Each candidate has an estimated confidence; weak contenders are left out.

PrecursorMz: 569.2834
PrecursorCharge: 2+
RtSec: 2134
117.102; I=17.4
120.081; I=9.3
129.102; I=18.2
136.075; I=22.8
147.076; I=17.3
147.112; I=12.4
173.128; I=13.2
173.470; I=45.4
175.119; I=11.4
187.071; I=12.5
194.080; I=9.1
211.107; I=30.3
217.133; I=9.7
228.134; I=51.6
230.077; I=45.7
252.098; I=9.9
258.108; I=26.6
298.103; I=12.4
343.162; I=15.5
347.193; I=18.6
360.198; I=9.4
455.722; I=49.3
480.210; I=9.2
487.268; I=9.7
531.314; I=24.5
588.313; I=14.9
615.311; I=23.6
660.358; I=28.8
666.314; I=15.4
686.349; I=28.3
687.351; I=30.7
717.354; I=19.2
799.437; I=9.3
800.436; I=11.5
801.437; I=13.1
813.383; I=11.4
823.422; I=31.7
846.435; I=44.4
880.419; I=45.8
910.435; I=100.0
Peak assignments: y1 +K at 147.112 | y4 +M[Oxidation]EG at 480.210 | y6 +SV at 666.314 | y7 +F at 813.383 | y8 +P at 910.435 | y8^2 at 455.722 | b2 +VQ at 228.134 | y1-18 at 129.102 | y8-64 at 846.435 | b2-17 at 211.107 | immonium F at 120.081
Putative peptide: VQPFSVM[Oxidation]EGK
Posterior probability: 0.99
Formula: C50H80N12O16S | Calculated monoisotopic mass: 1136.5536 Da | Share of listed intensity explained: 37% | Cleavages seen: 5 of 9 | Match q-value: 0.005 | Order taken from the database: V1-Q2, S5-V6, M7-G9

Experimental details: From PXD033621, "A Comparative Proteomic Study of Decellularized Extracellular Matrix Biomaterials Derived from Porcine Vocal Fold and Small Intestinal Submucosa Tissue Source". Organism of origin: Sus scrofa. Sample details: material: vocal fold; treatment: decellularized. The protein sample was treated with trypsin for digestion. The instrument used was Orbitrap Fusion.